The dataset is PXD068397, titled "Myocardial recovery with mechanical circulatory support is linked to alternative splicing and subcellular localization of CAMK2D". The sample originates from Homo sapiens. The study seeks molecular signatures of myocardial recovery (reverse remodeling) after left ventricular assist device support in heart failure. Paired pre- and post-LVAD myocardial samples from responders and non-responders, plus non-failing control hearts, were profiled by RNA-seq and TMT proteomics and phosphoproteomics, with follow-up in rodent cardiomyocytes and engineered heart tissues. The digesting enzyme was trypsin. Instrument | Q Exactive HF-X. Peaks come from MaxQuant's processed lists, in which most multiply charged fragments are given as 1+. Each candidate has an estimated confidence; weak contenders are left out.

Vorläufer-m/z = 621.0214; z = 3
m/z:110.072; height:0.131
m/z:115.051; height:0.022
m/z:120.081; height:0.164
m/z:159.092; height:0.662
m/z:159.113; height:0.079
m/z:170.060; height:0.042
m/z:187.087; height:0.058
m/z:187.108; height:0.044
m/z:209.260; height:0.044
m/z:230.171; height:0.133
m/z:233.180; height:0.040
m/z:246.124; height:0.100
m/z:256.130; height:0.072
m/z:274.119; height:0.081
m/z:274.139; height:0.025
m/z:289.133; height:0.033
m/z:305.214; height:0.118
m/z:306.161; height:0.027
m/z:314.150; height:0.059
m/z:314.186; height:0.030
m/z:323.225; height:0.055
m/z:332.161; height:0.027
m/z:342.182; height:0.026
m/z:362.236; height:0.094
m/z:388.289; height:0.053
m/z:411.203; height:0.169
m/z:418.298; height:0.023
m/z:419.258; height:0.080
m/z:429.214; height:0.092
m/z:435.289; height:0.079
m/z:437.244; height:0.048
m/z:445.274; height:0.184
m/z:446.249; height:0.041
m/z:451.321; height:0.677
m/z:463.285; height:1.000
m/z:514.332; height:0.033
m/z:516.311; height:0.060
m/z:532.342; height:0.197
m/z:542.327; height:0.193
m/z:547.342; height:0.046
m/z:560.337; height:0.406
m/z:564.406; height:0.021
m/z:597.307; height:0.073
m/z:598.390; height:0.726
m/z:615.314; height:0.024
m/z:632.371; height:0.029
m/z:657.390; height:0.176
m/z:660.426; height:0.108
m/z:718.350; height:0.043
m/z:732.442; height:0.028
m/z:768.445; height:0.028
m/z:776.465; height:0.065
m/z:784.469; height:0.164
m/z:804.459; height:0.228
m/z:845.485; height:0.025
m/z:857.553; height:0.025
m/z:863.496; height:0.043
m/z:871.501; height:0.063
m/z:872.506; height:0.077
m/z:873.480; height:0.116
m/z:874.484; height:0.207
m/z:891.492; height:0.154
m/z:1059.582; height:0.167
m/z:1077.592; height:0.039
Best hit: [TMTpro]-GTPPFSVSWFK[TMTpro]
Chance of being right: 99%
Theoretical neutral mass: 1860.0431 Da
Precursor mass error: -0.4 ppm
Matched intensity: 78%
Protein's organism: Homo sapiens
Residues whose order the peaks leave open: none
Matched peaks: y_1 at 451.32 | y_2 at 598.39 | y_3 at 784.47 | y_4 at 871.50 | b_1 at 362.24 | b_2 at 463.29 | b_3 at 560.34 | b_4 at 657.39 | b_5 at 804.46 | b_6 at 891.49 | b_8 at 1077.59 | b_2-H2O at 445.27 | b_3-H2O at 542.33 | b_6-H2O at 873.48 | b_8-H2O at 1059.58 | a_2 at 435.29 | a_3 at 532.34 | a_5 at 776.47 | a_6 at 863.50 | internal-SV-CO at 159.11 | internal-SV at 187.11 | internal-SW-CO at 246.12 | internal-SVS-H2O at 256.13 | internal-SW at 274.12 | internal-SVS at 274.14 | internal-PFS-H2O at 314.15 | internal-PFS at 332.16 | internal-PPF at 342.18 | internal-PPFS at 429.21 | internal-PPFSVS at 615.31 | immonium F at 120.08 | immonium W at 159.09 | tag ion at 305.21